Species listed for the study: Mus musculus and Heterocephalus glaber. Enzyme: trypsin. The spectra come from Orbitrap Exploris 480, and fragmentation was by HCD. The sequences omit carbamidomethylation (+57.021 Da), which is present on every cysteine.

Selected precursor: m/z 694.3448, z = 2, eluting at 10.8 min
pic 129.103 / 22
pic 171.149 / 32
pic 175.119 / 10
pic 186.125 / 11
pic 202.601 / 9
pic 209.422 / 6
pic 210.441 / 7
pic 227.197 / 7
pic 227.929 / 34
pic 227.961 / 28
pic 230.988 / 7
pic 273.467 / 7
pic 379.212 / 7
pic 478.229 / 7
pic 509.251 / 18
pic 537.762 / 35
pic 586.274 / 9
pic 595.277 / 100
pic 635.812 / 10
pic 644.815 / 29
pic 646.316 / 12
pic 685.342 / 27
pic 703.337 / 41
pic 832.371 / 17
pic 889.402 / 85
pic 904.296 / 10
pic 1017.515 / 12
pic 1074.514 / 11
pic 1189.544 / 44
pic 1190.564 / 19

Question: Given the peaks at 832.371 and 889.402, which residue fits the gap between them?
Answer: The residue matching the gap of 57.031 is glycine (G), residue mass 57.021.

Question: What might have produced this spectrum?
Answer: {"VVN[Deamidated]GKGEGPASTDR": 0.99}

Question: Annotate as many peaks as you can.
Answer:
595.277 → y12++
889.402 → y9+
1189.544 → y12+
703.337 → y7+
537.762 → y11++
171.149 → a2+
644.815 → y13++
509.251 → y10++
832.371 → y8+
646.316 → y6+
1074.514 → y11+
186.125 → int. GK
175.119 → y1+
635.812 → y13-H2O++
586.274 → y12-H2O++
478.229 → y4+

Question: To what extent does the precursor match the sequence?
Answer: Expected m/z 694.3442; deviation +0.8 ppm.

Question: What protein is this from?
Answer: Neuronal cell adhesion molecule (Nrcam, Q810U4, Mus musculus), residues 924 to 937.

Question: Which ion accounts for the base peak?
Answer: The identity of the m/z 595.277 peak is y12++: the last 12 residues (NGKGEGPASTDR), charge 2+.